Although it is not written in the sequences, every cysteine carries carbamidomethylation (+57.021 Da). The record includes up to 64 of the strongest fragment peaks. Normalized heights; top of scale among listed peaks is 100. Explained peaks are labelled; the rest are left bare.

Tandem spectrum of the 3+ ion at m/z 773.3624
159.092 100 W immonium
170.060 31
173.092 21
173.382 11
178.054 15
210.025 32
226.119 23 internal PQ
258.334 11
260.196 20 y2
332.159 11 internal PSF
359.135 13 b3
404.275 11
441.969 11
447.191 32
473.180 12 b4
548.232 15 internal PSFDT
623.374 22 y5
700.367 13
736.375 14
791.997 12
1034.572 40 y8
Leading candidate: DGWNYTPSFDTPQWSYLLK, probability 90%
PTMs: none | Formula: C110H148N24O32 | Protein: Uncharacterized protein (LtaPh_3007200, A0A640KLP6) | Residues: 188-206 | Organism: Leishmania tarentolae | Neutral mass: 2317.065 Da | Stretches of unproven order: D1-W3, Y5-T11, P12-W14, S15-L17, L18-K19

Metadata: Species in the dataset: Leishmania tarentolae and Trypanosoma cruzi cruzi. Proteolysis: trypsin. The instrument was Q Exactive, and the fragmentation method was HCD.